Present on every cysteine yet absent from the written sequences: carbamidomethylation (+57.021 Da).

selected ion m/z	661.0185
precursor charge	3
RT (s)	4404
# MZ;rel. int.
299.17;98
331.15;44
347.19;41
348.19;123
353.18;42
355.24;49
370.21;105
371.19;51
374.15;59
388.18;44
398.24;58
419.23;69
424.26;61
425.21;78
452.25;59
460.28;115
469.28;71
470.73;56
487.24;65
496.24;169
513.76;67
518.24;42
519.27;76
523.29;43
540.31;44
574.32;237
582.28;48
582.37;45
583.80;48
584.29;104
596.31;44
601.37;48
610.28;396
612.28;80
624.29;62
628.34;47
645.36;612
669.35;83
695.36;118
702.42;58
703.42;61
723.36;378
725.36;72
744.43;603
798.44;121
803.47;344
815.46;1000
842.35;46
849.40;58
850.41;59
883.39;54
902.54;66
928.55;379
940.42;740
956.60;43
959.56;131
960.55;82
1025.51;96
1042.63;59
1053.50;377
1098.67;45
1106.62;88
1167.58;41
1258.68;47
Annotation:
347.19  y3
460.28  y4
574.32  y5
645.36  y6
744.43  y7
815.46  y8
928.55  y9
1258.68  y12
496.24  b4
610.28  b5
723.36  b6
883.39  b7
940.42  b8
1053.50  b9
798.44  y8-NH3
353.18  b6-H2O++
695.36  b13-H2O++
1025.51  a9
299.17  int ANL
331.15  int ICG
355.24  int GLLA
370.21  int ANLA
374.15  int VCN
487.24  int VCNI
Candidate peptides:
1. VHVCNICGLLAVANLAEK (0.99)
Precursor mass error: +2.6 ppm
Explained intensity: 68%
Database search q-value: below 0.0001
Protein match: DNA-directed RNA polymerase subunit beta (BJG266_LOCUS27788, A0A814AAW6)
Location: 1115-1132

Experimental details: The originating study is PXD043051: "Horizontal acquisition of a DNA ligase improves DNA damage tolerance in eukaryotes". Source species: Adineta vaga. The peptides result from digestion with trypsin. Data acquired on timsTOF Pro.